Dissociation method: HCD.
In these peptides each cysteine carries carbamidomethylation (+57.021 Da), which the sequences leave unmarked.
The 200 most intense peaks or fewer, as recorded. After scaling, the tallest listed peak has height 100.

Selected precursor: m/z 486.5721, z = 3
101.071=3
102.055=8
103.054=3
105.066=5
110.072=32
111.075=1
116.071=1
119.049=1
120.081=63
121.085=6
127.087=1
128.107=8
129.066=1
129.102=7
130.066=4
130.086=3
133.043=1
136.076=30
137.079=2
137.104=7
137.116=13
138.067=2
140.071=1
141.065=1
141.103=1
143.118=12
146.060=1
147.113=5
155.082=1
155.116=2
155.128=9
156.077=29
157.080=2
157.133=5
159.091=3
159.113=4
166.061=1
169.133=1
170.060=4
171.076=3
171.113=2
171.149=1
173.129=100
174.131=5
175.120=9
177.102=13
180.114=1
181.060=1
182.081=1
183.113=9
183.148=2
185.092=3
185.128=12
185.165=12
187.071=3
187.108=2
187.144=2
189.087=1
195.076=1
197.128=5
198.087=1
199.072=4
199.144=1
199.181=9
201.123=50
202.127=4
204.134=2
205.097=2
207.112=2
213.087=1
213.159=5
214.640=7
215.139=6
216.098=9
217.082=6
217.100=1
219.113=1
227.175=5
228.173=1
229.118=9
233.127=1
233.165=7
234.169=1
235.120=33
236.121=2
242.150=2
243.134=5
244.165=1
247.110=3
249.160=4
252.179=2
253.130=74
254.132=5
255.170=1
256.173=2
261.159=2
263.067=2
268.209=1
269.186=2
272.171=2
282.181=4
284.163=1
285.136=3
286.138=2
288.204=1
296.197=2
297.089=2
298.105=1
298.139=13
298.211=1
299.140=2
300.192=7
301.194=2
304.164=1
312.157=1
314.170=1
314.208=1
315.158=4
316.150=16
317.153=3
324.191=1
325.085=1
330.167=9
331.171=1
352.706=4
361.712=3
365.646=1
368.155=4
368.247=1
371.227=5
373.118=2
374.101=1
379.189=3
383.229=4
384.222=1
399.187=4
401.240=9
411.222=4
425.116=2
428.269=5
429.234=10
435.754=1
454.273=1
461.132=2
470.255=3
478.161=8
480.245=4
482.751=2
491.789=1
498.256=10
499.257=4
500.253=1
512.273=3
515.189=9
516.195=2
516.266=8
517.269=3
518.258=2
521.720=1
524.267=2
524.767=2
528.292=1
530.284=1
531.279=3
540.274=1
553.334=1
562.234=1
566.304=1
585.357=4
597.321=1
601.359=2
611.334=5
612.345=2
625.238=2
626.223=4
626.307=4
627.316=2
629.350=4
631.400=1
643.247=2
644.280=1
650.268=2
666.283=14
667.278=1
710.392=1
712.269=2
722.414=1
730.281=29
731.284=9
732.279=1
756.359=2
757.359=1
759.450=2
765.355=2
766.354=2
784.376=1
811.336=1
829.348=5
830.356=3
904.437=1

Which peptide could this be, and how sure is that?
1. SIVTDLVSQM[+15.9949]DPH (99%)

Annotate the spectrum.
101.071 is immonium Q; 110.072 is immonium H; 111.075 is immonium H isotope; 138.067 is y1-H2O+; 156.077 is y1+; 157.080 is y1+ isotope; 159.113 is internal VS-CO; 173.129 is a2+; 174.131 is a2+ isotope; 183.113 is b2-H2O+; 185.092 is internal DP-CO; 185.165 is internal IV-CO; 187.108 is internal VS; 189.087 is internal TD-CO; 198.087 is internal SQ-H2O; 199.072 is internal TD-H2O; 201.123 is b2+; 202.127 is b2+ isotope; 213.087 is internal DP; 213.159 is internal IV; 216.098 is internal SQ; 217.082 is internal TD; 217.100 is internal SQ isotope; 229.118 is internal DL; 235.120 is y2-H2O+; 236.121 is y2-H2O+ isotope; 253.130 is y2+; 254.132 is y2+ isotope; 282.181 is b3-H2O+; 296.197 is internal IVT-H2O; 298.139 is internal VTD-H2O; 299.140 is internal VTD-H2O isotope; 300.192 is b3+; 301.194 is b3+ isotope; 312.157 is internal TDL-H2O; 314.208 is internal IVT; 316.150 is internal VTD; 317.153 is internal VTD isotope; 330.167 is internal TDL; 331.171 is internal TDL isotope; 365.646 is y6++; 368.155 is y3+; 383.229 is b4-H2O+; 401.240 is b4+; 429.234 is internal IVTD; 478.161 is internal SQM[+15.9949]D; 498.256 is b5-H2O+; 499.257 is b5-H2O+ isotope; 515.189 is y4+; 516.195 is y4+ isotope; 516.266 is b5+; 517.269 is b5+ isotope; 601.359 is a6+; 611.334 is b6-H2O+; 625.238 is y5-H2O+; 626.223 is y5-NH3+; 629.350 is b6+; 643.247 is y5+; 666.283 is y6-CH4SO+; 712.269 is y6-H2O+; 730.281 is y6+; 731.284 is y6+ isotope; 765.355 is y7-CH4SO+; 766.354 is y7-CH4SO+ isotope; 811.336 is y7-H2O+; 829.348 is y7+; 830.356 is y7+ isotope

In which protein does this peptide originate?
Dynamin-like GTPase OPA1, mitochondrial (OPA1, O60313), residues 446 to 458.

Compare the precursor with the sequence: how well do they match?
Using the theoretical m/z of 486.5695, one obtains an error of +5.3 ppm.